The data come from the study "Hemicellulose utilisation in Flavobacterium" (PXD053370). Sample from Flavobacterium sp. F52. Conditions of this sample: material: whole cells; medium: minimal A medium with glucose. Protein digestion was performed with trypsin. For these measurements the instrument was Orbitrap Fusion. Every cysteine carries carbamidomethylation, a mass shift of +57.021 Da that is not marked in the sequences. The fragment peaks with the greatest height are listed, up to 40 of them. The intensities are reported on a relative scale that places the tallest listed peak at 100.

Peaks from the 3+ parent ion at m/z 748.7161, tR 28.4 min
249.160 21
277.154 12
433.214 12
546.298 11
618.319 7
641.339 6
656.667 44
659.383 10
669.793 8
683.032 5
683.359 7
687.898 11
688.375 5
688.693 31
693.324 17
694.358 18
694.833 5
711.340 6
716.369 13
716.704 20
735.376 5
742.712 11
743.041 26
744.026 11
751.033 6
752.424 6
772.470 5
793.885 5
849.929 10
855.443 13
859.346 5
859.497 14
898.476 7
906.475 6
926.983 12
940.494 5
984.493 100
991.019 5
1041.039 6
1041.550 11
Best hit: YLN[+0.9840]GYEEHKHLSLLISGNR - 99%
Molecular formula: C100H154N28O31
Error: -3.1 ppm
Explained intensity: 67%
Cleavages seen: 11 of 18
Source protein: Phenylalanine--tRNA ligase beta subunit (pheT, A0AAC9D3I0)
Stretches of unproven order: Y5-E6, H8-L11, S16-R19
Fragment annotation:
249.160 21 a2
277.154 12 b2
433.214 12 y4
546.298 11 y5
618.319 7 none
641.339 6 none
656.667 44 y17+++
659.383 10 y6
669.793 8 none
683.032 5 none
683.359 7 none
687.898 11 y12++
688.375 5 none
688.693 31 none
693.324 17 b11++
694.358 18 y18+++
694.833 5 none
711.340 6 none
716.369 13 none
716.704 20 none
735.376 5 none
742.712 11 precursor-H2O+++
743.041 26 precursor-NH3+++
744.026 11 none
751.033 6 none
752.424 6 y13++
772.470 5 y7
793.885 5 none
849.929 10 b14++
855.443 13 none
859.346 5 none
859.497 14 y8
898.476 7 y15++
906.475 6 b15++
926.983 12 y16++
940.494 5 none
984.493 100 y17++
991.019 5 none
1041.039 6 y18++
1041.550 11 none